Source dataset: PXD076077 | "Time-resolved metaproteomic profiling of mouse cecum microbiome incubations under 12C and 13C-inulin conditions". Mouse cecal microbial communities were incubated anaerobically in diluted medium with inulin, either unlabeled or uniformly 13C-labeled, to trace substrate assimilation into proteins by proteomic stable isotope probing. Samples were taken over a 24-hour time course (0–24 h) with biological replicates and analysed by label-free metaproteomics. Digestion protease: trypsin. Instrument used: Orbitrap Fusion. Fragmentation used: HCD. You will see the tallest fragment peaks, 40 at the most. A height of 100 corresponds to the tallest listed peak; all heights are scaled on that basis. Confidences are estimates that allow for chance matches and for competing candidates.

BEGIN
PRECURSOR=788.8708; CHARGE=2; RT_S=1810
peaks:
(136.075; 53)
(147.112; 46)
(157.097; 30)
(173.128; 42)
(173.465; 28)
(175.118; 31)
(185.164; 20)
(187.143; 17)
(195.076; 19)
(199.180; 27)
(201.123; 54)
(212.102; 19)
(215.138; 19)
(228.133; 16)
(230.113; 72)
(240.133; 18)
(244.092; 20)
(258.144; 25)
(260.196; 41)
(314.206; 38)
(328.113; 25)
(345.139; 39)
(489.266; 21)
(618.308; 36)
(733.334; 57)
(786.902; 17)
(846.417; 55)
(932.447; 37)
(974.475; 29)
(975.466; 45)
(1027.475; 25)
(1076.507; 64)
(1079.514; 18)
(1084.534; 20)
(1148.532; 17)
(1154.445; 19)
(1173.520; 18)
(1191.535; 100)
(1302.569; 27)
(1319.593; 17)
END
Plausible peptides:
* GVTQDTELDENDLK [confident, 99%]
Mods: none
Elemental formula: C64H105N17O29
Precursor mass error: +0.4 ppm
Matched intensity: 64%
Backbone bonds with an ion: 11 of 13
Measured neutral mass: 1575.727 Da
Order not fixed by the main ion series: G1-V2, N11-D12
Peak annotations: y10 (1191.535), int. TQ (230.113), y9 (1076.507), y6 (733.334), y7 (846.417), int. VT (201.123), y1 (147.112), y8 (975.466), int. VT-CO (173.128), y2 (260.196), int. TQD (345.139), y5 (618.308), b2 (157.097), y11-NH3 (1302.569), b3 (258.144), y4 (489.266), int. QD (244.092), int. TQ-H2O (212.102), y10-H2O (1173.520), b3-H2O (240.133), y11 (1319.593)